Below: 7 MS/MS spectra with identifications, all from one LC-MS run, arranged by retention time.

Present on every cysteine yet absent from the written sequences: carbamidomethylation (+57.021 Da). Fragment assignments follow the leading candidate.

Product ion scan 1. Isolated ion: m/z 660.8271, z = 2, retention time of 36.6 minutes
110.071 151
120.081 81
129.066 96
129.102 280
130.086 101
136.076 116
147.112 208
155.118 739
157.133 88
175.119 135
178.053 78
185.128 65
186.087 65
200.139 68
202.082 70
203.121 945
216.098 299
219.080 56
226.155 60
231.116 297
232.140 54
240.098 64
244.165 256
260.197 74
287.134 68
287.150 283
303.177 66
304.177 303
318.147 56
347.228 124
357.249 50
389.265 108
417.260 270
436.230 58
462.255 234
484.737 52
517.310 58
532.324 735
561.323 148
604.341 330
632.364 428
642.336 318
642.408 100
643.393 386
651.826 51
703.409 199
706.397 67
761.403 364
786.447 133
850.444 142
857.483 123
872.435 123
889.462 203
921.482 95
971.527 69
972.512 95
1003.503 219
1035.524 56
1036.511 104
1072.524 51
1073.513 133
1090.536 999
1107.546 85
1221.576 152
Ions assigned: 129.102 = y1-H2O, 130.086 = y1-NH3, 147.112 = y1, 202.082 = SN internal, 203.121 = a2, 219.080 = MS internal, 231.116 = b2, 260.197 = y2, 318.147 = b3, 347.228 = y3, 436.230 = y8-H2O(2+), 462.255 = y4, 561.323 = y5, 632.364 = y6, 651.826 = precursor-H2O(2+), 761.403 = y7, 872.435 = y8-NH3, 889.462 = y8, 1003.503 = y9, 1072.524 = y10-H2O, 1073.513 = y10-NH3, 1090.536 = y10, 1221.576 = y11
Candidate sequences:
* VMSNQEAVDSIK - confident
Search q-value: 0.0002
Another precursor seems to contribute: TNANAM[+15.9949]VSTLAGR, charge 2, m/z 661.33; its peaks: 175.119 = y1, 216.098 = b2, 232.140 = y2, 287.134 = b3, 303.177 = y3, 517.310 = y5, 604.341 = y6, 703.409 = y7, 850.444 = y8, 921.482 = y9, 1035.524 = y10

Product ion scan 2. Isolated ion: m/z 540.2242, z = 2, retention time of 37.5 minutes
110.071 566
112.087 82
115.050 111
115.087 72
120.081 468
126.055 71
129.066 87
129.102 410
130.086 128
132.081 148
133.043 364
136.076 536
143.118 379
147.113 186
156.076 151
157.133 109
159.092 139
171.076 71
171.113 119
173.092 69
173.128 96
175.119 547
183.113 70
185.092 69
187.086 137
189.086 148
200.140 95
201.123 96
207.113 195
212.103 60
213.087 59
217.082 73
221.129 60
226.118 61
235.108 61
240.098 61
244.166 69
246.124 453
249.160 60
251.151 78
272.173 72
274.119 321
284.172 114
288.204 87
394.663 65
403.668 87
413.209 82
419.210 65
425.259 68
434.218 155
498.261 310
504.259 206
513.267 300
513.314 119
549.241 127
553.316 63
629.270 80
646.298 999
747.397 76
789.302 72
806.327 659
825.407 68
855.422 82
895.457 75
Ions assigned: 112.087 = R-NH3 immonium, 133.043 = C(cam) immonium, 159.092 = W immonium, 175.119 = y1, 246.124 = a2, 274.119 = b2, 394.663 = y6-H2O(2+), 403.668 = y6(2+), 434.218 = y3, 549.241 = y4, 629.270 = y5-NH3, 646.298 = y5, 789.302 = y6-NH3, 806.327 = y6
Candidate sequences:
* SWCPDCVR - confident
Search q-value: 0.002

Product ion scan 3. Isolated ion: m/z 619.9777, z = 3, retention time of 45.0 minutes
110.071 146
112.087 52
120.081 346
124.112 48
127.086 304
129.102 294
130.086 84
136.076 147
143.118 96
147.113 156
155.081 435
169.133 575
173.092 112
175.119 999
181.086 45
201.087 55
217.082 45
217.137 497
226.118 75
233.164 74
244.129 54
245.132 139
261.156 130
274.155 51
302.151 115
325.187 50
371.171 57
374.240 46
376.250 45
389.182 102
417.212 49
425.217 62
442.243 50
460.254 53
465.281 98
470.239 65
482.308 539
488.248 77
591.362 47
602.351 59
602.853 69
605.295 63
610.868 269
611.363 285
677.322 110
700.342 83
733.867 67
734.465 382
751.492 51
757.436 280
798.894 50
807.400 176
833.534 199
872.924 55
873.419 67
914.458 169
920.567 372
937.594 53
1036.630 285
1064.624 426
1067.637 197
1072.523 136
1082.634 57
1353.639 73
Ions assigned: 110.071 = H immonium, 120.081 = F immonium, 129.102 = y1-H2O, 130.086 = y1-NH3, 147.113 = y1, 217.137 = a2, 244.129 = y2-NH3, 245.132 = b2, 261.156 = y2, 374.240 = y3, 605.295 = y11(2+), 677.322 = y13(2+), 733.867 = y14(2+), 807.400 = y15(2+), 872.924 = y16(2+), 873.419 = y16(2+) M+1, 914.458 = y8, 1072.523 = y10, 1353.639 = y13
Candidate sequences:
* LMFLSGHGTPEENALNK - confident
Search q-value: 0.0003

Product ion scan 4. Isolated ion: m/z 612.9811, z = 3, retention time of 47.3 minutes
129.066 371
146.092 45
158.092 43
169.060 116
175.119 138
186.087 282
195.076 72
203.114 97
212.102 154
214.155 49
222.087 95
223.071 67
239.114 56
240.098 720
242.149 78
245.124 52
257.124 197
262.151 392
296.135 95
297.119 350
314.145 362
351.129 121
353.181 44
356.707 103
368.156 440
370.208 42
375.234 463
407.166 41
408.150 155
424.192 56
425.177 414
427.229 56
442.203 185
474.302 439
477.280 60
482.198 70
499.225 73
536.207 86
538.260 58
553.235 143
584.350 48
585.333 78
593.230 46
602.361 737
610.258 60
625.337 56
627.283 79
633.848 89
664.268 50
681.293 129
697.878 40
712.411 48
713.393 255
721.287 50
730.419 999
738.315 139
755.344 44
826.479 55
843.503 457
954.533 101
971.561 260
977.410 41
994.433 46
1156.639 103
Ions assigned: 158.092 = y1-NH3, 175.119 = y1, 186.087 = QG internal, 212.102 = a2, 214.155 = QL-CO internal, 222.087 = b2-H2O, 223.071 = b2-NH3, 240.098 = b2, 242.149 = QL internal, 245.124 = y2-NH3, 257.124 = QQ internal, 262.151 = y2, 314.145 = QQG internal, 351.129 = b3-NH3, 356.707 = y6-H2O(2+), 368.156 = b3, 370.208 = QQL internal, 375.234 = y3, 407.166 = b4-H2O, 408.150 = b4-NH3, 425.177 = b4, 427.229 = GQQL internal, 442.203 = QQGQ internal, 474.302 = y4, 477.280 = y8-H2O(2+), 536.207 = b5-NH3, 553.235 = b5, 584.350 = y5-H2O, 585.333 = y5-NH3, 602.361 = y5, 633.848 = y11-H2O(2+), 664.268 = b6-NH3, 681.293 = b6, 697.878 = y12-H2O(2+), 712.411 = y6-H2O, 713.393 = y6-NH3, 721.287 = b7-NH3, 730.419 = y6, 738.315 = b7, 826.479 = y7-NH3, 843.503 = y7, 954.533 = y8-NH3, 971.561 = y8, 977.410 = b9-NH3, 994.433 = b9, 1156.639 = y10
Candidate sequences:
* [-17.0265]-QQQGQQGQQLQQVISR - confident
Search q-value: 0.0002

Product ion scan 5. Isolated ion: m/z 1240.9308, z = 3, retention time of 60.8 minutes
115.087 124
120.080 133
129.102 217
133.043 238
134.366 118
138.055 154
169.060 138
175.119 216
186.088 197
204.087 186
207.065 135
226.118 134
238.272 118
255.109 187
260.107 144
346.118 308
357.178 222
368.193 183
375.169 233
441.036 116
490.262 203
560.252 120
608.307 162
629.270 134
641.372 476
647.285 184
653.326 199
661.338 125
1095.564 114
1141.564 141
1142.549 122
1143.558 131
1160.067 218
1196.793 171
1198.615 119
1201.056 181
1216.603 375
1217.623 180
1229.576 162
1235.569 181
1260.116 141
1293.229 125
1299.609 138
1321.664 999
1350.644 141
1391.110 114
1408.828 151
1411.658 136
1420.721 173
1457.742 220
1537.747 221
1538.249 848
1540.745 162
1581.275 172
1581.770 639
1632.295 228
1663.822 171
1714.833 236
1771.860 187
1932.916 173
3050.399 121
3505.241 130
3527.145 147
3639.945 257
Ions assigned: 129.102 = y1-H2O, 133.043 = C(cam) immonium, 169.060 = b2-NH3, 186.088 = b2, 346.118 = b3, 375.169 = CLT internal, 490.262 = y5, 560.252 = b5, 629.270 = b6-H2O, 647.285 = b6, 653.326 = y6, 661.338 = y12(2+), 1095.564 = y10, 1321.664 = y12, 1350.644 = y25-H2O(2+), 1420.721 = y13, 1537.747 = y28(2+), 1581.275 = y29(2+), 1663.822 = y15, 1932.916 = y18, 3050.399 = b28-H2O
Candidate sequences:
* GQCLTSPVCSLSINRDGPDGWVPESIEIYAQGSK - fairly confident
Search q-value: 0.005
Protein: (rape) hypothetical protein (DARMORV10_C09P69300.1, A0A816JCF4)

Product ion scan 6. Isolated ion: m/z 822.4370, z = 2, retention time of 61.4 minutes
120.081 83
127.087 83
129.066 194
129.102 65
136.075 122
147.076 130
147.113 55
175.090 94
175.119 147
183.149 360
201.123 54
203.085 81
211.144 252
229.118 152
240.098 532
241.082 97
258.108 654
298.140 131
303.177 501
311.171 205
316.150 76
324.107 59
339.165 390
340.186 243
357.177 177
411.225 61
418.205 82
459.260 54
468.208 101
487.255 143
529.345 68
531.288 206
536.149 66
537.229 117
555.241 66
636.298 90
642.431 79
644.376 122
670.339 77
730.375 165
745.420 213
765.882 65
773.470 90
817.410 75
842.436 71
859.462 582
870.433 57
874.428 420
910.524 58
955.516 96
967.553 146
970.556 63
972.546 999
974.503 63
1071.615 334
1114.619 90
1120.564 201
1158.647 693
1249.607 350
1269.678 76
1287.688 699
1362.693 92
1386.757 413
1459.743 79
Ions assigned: 129.066 = GA internal, 175.119 = y1, 201.123 = VE-CO internal, 229.118 = VE internal, 240.098 = b2-H2O, 241.082 = b2-NH3, 258.108 = b2, 298.140 = VES-H2O internal, 303.177 = y3, 316.150 = VES internal, 339.165 = b3-H2O, 357.177 = b3, 418.205 = y4, 468.208 = b4-H2O, 531.288 = y5, 555.241 = b5-H2O, 644.376 = y6, 745.420 = y7, 842.436 = y8-NH3, 859.462 = y8, 955.516 = y9-NH3, 972.546 = y9, 1071.615 = y10, 1158.647 = y11, 1269.678 = y12-H2O, 1287.688 = y12, 1386.757 = y13
Candidate sequences:
* EQVESVINTIIDGAR - confident
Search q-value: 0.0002

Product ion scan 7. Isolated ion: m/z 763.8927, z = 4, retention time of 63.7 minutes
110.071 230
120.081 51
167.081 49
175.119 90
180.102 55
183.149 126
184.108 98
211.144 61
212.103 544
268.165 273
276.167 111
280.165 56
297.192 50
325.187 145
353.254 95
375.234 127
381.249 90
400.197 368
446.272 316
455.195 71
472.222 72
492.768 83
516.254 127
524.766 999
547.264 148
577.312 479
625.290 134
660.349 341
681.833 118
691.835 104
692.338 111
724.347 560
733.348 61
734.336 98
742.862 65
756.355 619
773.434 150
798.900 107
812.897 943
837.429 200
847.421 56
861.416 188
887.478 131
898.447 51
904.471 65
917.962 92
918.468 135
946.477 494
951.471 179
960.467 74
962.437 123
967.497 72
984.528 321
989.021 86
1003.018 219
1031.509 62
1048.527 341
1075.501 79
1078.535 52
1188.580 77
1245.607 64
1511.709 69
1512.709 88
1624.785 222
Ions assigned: 110.071 = H immonium, 120.081 = F immonium, 175.119 = y1, 183.149 = LP-CO internal, 184.108 = PN-CO internal, 211.144 = LP internal, 212.103 = PN internal, 268.165 = PIG internal, 276.167 = y2, 325.187 = LPN internal, 375.234 = y3, 381.249 = LPIG internal, 400.197 = b3, 446.272 = y4, 472.222 = b7-NH3(2+), 492.768 = y9-CH4SO(2+), 516.254 = y9-NH3(2+), 524.766 = y9(2+), 547.264 = b4, 577.312 = y5, 660.349 = y6-CH4SO, 691.835 = b11(2+), 692.338 = b11(2+) M+1, 724.347 = y6, 733.348 = b5, 756.355 = b12(2+), 773.434 = y7-CH4SO, 812.897 = b13(2+), 837.429 = y7, 887.478 = y8-CH4SO, 904.471 = y16(2+), 917.962 = b15(2+), 918.468 = b15(2+) M+1, 946.477 = b16(2+), 951.471 = y8, 960.467 = b7, 984.528 = y9-CH4SO, 1003.018 = b17(2+), 1031.509 = y9-NH3, 1048.527 = y9, 1075.501 = b8, 1188.580 = b9, 1245.607 = b10, 1511.709 = b12, 1512.709 = b12 M+1, 1624.785 = b13
Candidate sequences:
* VYHFWQVDLGHELPIGLPNIM[+15.9949]MAVTR - fairly confident
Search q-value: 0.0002

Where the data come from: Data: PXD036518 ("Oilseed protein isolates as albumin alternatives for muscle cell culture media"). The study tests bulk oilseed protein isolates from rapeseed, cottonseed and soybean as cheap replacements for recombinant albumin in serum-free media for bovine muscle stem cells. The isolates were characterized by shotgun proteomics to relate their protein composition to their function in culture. Alkaline extraction (pH 12.5), acid precipitation (pH 4.5), resolubilization at pH 7.2, 3 kDa ultrafiltration; DTT/IAA, S-trap trypsin digestion; nanoLC C18 100-min gradient, Orbitrap Exploris 480 DDA. Experimental condition: organism: Brassica napus; material: rapeseed protein isolate; extract: alkaline extraction, acid precipitation, soluble at pH 7.2, ultrafiltration 3 kDa. Peptides were produced with trypsin as the protease. Note that the data were acquired on Orbitrap Exploris 480 with HCD fragmentation.